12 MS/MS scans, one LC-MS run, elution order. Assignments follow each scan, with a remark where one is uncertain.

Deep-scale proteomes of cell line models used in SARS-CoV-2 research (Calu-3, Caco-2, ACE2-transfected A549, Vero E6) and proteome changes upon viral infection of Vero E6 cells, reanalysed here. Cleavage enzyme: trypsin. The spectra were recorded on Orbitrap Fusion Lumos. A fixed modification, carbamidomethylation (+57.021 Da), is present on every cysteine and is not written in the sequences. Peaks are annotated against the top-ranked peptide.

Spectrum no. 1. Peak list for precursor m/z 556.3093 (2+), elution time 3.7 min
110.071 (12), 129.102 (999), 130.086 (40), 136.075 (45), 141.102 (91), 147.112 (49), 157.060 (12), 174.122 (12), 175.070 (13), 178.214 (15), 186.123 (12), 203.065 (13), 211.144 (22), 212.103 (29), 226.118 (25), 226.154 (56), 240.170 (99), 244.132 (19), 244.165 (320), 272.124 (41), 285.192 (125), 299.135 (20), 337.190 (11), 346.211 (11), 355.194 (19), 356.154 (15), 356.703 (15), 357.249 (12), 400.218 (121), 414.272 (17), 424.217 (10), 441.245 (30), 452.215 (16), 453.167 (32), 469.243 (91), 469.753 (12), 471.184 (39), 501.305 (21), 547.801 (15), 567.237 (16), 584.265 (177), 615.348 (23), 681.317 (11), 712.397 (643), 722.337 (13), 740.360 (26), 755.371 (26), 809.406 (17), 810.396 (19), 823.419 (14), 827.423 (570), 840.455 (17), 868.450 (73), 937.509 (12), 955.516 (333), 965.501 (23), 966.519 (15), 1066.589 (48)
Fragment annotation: y1-H2O = 129.10, y1-NH3 = 130.09, y1 = 147.11, b2 = 226.15, b3-H2O = 337.19, b3 = 355.19, y4-H2O = 400.22, a4 = 441.25, b4-NH3 = 452.22, b4 = 469.24, y8-H2O = 868.45, a9 = 937.51, b9 = 965.50
Rank 1: KPENKPAEAK
How sure: 40%
Next best: anything else - 60%

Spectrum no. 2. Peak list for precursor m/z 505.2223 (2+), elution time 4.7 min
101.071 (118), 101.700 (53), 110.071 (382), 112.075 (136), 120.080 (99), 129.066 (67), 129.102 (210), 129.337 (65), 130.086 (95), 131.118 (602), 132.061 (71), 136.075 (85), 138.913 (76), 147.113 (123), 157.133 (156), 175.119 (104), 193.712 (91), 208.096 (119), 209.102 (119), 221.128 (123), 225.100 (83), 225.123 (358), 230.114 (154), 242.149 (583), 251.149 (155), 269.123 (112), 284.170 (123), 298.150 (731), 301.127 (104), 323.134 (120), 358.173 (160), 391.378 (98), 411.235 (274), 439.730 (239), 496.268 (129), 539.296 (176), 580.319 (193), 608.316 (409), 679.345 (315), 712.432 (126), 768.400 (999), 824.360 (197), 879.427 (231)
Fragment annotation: none made
Rank 1: unidentified

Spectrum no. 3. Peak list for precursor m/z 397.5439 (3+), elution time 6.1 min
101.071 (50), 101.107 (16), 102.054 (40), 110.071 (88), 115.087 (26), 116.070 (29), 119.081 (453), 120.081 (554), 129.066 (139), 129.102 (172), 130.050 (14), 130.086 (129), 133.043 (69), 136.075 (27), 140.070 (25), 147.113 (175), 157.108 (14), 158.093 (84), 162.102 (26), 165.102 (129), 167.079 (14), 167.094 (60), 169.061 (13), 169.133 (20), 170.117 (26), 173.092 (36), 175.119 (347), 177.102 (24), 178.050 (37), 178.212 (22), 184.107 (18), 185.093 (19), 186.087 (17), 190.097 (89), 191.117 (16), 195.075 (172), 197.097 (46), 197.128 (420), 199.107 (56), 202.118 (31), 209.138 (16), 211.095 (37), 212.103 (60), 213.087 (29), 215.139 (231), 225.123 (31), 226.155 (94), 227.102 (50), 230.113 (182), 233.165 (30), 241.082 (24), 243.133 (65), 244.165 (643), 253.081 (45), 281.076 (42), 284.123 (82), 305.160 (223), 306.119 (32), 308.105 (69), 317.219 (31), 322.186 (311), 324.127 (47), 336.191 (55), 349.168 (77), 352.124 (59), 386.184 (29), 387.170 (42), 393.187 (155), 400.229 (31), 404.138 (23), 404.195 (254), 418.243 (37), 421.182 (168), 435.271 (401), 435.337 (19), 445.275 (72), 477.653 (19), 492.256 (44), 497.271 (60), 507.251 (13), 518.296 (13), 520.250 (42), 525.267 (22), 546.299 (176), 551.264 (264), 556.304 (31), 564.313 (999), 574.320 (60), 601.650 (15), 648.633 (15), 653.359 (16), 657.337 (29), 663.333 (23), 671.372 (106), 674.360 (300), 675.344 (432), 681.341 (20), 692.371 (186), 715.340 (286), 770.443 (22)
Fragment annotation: none made
Rank 1: unknown

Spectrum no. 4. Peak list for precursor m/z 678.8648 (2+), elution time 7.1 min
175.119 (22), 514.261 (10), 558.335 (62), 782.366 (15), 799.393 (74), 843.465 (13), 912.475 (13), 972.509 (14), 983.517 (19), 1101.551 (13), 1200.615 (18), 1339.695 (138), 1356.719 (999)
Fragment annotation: y1 = 175.12, y9 = 972.51, y10 = 1101.55, parent = 1356.72
Rank 1: VREVAEEAQVAR
How sure: 90%
PTMs: none
Calculated monoisotopic mass: 1355.7157 Da
Precursor mass error: -0.5 ppm
Cleavages seen: 3 of 11

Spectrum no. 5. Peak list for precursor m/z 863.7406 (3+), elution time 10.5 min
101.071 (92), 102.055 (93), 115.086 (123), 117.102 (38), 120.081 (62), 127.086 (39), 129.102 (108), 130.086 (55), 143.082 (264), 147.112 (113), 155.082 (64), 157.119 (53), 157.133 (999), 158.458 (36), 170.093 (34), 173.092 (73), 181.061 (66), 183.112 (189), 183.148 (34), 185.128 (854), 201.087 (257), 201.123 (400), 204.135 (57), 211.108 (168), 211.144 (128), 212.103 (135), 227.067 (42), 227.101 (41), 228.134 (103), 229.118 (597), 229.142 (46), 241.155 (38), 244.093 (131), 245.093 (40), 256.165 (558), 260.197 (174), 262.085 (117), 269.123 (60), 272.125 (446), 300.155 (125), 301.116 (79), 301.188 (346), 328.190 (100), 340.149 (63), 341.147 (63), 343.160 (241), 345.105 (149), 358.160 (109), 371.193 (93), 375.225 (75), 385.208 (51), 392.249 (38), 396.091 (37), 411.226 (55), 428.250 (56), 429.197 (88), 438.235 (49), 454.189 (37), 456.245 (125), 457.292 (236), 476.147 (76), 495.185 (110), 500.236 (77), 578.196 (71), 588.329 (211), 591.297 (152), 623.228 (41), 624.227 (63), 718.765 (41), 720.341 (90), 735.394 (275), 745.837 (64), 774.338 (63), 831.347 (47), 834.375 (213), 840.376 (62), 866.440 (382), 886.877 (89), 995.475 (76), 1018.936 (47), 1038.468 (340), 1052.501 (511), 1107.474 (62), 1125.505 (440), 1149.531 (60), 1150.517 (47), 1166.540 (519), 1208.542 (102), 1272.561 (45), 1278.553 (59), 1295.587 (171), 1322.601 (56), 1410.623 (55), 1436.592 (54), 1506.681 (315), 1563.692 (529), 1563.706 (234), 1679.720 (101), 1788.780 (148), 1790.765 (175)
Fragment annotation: none made
Rank 1: no reliable match

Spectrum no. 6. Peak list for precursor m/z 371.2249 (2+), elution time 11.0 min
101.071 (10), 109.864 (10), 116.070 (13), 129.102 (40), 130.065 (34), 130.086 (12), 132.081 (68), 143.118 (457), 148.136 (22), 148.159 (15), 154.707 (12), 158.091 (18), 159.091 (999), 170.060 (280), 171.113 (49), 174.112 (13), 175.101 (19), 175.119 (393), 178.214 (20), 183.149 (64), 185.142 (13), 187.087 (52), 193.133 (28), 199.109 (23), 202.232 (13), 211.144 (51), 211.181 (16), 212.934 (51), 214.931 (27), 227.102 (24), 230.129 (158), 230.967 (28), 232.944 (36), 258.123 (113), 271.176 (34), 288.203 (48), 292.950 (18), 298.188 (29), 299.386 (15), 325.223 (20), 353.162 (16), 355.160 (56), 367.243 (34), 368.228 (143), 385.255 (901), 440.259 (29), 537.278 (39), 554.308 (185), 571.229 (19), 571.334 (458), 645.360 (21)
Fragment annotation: none made
Rank 1: no reliable match

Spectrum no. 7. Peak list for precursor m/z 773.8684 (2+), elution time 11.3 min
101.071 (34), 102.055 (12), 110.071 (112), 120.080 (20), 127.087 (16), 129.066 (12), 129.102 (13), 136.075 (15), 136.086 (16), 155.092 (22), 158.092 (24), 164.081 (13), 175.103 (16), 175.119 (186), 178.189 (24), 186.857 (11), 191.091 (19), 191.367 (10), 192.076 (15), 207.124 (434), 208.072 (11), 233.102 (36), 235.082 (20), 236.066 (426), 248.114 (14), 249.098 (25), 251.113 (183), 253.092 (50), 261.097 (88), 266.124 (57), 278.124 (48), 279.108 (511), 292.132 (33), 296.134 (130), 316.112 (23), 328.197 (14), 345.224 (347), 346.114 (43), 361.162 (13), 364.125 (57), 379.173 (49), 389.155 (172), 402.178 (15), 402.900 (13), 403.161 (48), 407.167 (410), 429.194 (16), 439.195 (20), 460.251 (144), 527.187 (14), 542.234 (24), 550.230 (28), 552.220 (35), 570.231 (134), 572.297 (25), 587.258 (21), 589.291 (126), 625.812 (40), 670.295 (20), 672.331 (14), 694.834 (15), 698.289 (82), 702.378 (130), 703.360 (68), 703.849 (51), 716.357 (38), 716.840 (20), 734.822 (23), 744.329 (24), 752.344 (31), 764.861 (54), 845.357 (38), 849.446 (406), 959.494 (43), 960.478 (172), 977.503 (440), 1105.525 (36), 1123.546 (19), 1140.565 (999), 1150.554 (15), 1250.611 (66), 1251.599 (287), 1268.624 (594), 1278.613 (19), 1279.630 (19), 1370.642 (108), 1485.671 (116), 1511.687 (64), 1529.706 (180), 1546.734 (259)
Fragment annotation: none made
Rank 1: unassigned

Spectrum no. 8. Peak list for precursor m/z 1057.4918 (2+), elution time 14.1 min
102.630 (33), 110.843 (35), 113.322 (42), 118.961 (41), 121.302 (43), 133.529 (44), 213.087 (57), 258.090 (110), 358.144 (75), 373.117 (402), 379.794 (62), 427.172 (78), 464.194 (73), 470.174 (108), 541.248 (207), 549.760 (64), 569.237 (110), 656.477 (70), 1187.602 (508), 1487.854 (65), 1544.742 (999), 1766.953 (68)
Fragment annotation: none made
Rank 1: unidentified

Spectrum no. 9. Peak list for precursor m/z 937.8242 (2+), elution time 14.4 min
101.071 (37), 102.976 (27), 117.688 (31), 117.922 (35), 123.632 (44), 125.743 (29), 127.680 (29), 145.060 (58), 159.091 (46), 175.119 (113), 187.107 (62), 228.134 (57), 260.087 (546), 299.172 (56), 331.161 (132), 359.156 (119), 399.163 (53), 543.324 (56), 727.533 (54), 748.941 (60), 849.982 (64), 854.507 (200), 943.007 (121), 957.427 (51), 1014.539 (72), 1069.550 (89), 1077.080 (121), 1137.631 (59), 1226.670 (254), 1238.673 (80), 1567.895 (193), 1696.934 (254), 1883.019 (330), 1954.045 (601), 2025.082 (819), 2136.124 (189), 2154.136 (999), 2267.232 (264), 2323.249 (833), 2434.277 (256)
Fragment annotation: none made
Rank 1: not identified

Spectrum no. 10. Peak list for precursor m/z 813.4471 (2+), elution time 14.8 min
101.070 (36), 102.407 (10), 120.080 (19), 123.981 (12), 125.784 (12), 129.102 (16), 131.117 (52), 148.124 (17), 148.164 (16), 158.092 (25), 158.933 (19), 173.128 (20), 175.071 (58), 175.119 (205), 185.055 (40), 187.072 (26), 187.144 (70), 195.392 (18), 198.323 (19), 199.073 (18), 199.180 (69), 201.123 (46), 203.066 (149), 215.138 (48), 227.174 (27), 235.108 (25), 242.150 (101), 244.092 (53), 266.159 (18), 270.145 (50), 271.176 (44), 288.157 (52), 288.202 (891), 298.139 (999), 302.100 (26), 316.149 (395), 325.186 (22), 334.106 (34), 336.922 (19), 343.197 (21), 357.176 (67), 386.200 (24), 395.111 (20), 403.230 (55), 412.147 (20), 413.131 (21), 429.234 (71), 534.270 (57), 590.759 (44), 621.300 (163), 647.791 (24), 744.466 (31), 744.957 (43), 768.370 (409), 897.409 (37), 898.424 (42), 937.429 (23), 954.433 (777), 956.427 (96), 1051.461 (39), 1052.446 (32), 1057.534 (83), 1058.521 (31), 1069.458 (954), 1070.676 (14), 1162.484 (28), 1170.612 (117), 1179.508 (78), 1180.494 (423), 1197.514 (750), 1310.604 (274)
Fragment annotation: none made
Rank 1: none found

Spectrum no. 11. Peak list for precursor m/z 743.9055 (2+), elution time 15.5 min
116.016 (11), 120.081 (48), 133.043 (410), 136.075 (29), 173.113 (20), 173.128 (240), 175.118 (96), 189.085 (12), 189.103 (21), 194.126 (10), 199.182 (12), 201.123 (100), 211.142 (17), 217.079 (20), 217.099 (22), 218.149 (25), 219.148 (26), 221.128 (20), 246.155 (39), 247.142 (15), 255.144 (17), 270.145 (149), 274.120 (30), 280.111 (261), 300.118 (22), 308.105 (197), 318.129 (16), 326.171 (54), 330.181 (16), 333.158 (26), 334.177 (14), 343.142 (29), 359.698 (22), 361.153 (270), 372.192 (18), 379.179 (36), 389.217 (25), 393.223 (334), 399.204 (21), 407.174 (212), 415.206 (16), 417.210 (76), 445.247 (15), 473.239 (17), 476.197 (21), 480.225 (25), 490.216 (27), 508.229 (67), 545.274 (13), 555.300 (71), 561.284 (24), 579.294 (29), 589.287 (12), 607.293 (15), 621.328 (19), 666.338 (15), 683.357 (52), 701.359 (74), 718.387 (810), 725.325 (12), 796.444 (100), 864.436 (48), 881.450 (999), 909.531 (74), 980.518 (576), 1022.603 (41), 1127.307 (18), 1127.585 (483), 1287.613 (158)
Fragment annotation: imm F = 120.08, y1 = 175.12, a2 = 189.09, b2 = 217.08, y2-NH3 = 255.14, b3-H2O = 300.12, b3 = 318.13, y4 = 555.30, y5-NH3 = 666.34, y5 = 683.36, y6 = 796.44, y7 = 909.53, y8 = 1022.60
Rank 1: SETFLLLQPWPR
How sure: 85%
Next best: anything else - 15%
PTMs: none
Calculated monoisotopic mass: 1485.7980 Da
Precursor mass error: -1.0 ppm
Cleavages seen: 8 of 11

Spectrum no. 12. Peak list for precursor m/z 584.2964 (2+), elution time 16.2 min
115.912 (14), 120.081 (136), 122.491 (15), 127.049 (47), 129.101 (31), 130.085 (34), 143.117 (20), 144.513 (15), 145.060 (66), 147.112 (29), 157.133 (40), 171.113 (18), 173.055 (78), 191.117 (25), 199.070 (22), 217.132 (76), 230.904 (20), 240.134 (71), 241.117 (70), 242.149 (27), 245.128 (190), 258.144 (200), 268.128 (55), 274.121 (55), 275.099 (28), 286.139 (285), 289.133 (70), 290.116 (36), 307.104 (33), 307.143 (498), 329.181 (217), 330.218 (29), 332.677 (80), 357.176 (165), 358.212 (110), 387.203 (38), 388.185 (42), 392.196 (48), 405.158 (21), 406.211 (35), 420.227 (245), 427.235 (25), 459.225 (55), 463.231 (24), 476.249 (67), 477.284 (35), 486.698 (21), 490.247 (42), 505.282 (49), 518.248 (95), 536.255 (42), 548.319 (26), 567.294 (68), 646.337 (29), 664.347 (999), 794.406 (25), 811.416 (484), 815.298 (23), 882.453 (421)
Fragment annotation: none made
Rank 1: none found